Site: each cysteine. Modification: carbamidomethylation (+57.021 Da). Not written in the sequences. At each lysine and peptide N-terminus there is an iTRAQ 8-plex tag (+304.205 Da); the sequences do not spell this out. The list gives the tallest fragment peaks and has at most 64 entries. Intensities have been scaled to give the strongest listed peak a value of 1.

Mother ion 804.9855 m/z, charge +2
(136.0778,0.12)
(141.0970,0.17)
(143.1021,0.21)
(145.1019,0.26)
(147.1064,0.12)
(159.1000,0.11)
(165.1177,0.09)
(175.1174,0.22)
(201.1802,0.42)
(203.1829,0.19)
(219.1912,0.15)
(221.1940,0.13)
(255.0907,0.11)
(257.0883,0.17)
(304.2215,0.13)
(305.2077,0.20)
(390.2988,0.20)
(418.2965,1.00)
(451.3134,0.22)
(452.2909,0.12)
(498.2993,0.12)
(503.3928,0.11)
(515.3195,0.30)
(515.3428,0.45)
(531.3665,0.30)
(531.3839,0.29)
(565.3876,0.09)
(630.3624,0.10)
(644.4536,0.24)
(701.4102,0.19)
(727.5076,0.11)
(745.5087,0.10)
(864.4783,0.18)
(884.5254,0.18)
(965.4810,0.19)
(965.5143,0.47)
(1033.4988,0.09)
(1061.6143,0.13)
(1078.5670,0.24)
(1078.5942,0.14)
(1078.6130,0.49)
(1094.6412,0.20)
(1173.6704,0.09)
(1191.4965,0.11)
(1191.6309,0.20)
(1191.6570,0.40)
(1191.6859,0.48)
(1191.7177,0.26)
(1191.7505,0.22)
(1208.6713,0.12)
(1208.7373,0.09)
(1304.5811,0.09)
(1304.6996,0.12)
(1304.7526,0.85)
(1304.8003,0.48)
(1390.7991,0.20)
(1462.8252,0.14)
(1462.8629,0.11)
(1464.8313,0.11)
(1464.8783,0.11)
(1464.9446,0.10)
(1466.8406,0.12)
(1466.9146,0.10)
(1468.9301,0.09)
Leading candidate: LLLTYADNILR [99%]
Modified residues: only the fixed ones
Formula: C67[13C]7H125N18[15N]O20
Precursor mass error: +0.7 ppm
Intensity explained: 39%
Source protein: Peptide-N(4)-(N-acetyl-beta-glucosaminyl)asparagine amidase (NGLY1, A0ABI7X0X0)
Organism: Felis catus
Peaks accounted for: [(418.30, "b1"), (1304.75, "b9-NH3"), (1191.69, "y10"), (965.51, "y8"), (1191.66, "b8-NH3"), (531.38, "b2"), (644.45, "b3"), (175.12, "y1"), (390.30, "a1"), (1094.64, "b7"), (1078.59, "y9"), (498.30, "y4-NH3"), (1208.67, "b8"), (136.08, "imm(Y)"), (503.39, "a2"), (727.51, "b4-H2O"), (745.51, "b4"), (630.36, "y5"), (1173.67, "y10-H2O")]

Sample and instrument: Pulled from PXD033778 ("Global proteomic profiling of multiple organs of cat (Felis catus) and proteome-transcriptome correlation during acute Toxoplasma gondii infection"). The sample under study is from Felis catus. The peptides result from digestion with trypsin. Data were collected on TripleTOF 5600.